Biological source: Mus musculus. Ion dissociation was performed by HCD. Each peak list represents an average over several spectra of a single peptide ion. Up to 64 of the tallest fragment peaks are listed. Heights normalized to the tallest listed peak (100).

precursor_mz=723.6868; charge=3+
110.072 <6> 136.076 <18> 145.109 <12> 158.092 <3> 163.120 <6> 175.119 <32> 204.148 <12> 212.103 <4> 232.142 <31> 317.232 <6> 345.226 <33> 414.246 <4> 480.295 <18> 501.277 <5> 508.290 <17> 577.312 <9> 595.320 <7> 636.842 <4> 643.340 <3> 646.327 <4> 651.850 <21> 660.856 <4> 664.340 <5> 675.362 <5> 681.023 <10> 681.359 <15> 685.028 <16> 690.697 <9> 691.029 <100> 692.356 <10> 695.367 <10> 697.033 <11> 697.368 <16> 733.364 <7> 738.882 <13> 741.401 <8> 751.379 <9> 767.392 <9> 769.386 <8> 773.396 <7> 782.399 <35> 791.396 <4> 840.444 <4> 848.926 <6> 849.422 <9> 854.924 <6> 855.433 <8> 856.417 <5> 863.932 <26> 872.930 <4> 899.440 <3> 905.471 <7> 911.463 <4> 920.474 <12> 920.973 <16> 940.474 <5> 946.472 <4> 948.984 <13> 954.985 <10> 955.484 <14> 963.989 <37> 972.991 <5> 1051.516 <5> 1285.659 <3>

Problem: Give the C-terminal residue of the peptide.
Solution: Arginine, symbol R.

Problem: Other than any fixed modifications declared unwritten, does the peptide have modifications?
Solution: Yes, the peptide is modified: an iTRAQ 4-plex tag on the N-terminus and phosphorylation on S16.

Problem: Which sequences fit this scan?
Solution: [iTRAQ4plex]-SLYSSSPGGAYVTRSS[Phospho]AVR (confidence 85%) or [iTRAQ4plex]-SLYSSSPGGAYVTRS[Phospho]SAVR (confidence 15%)
The fragments leave the site open.

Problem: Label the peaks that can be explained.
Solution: 136.076 Imm-Y; 145.109 whole tag; 158.092 y1-NH3; 175.119 y1; 204.148 a1; 212.103 int(PGG); 232.142 b1; 317.232 a2; 345.226 b2; 414.246 y4-H3PO4; 480.295 a3; 501.277 y5-H3PO4; 508.290 b3; 577.312 b4-H2O; 595.320 b4; 651.850 y13-H3PO4++; 664.340 b5-H2O; 691.029 precursor-H3PO4+++; 695.367 y14-H3PO4++; 738.882 y15-H3PO4++; 741.401 a6; 751.379 b6-H2O; 769.386 b6; 782.399 y16-H3PO4++; 863.932 b16-H3PO4++; 920.474 y18-H3PO4++; 920.973 y18-H3PO4++ 13C; 948.984 b18-H3PO4++; 1051.516 b10